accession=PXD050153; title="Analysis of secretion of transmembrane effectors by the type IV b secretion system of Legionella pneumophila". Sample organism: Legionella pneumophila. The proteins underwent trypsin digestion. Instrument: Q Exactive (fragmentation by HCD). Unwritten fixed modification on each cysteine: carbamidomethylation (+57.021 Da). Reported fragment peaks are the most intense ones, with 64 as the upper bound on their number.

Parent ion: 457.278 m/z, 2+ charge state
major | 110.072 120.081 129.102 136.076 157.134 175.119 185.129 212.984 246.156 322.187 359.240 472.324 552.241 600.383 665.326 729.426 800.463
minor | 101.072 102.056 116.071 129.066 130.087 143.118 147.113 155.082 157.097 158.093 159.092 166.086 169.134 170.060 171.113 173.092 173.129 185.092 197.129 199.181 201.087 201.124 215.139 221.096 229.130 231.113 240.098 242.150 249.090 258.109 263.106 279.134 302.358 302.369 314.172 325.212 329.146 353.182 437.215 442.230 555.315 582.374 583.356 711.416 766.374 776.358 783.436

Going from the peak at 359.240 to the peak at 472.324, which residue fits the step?
Here the gap is 113.084, a match for leucine or isoleucine (L/I) with its residue mass of 113.084.

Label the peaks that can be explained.
m/z 175.119: y1 +R
m/z 246.156: y2 +A
m/z 359.240: y3 +I
m/z 472.324: y4 +L
m/z 600.383: y5 +Q
m/z 729.426: y6 +E
m/z 800.463: y7 +A
m/z 185.129: b2 +IA
m/z 314.172: b3 +E
m/z 442.230: b4 +Q
m/z 555.315: b5 +L
m/z 158.093: y1-NH3
m/z 229.130: y2-NH3
m/z 583.356: y5-NH3
m/z 711.416: y6-H2O
m/z 783.436: y7-NH3
m/z 157.134: a2
m/z 173.092: internal-AE-CO
m/z 201.087: internal-AE
m/z 240.098: internal-EQ-H2O
m/z 242.150: internal-QL
m/z 258.109: internal-EQ
m/z 329.146: internal-AEQ
m/z 101.072: imm(Q)
m/z 102.056: imm(E)

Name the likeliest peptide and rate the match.
IAEQLIAR (almost certain)

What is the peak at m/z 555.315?
The ion observed at m/z 555.315 is b5. It represents the first 5 residues (IAEQL), charge 1+.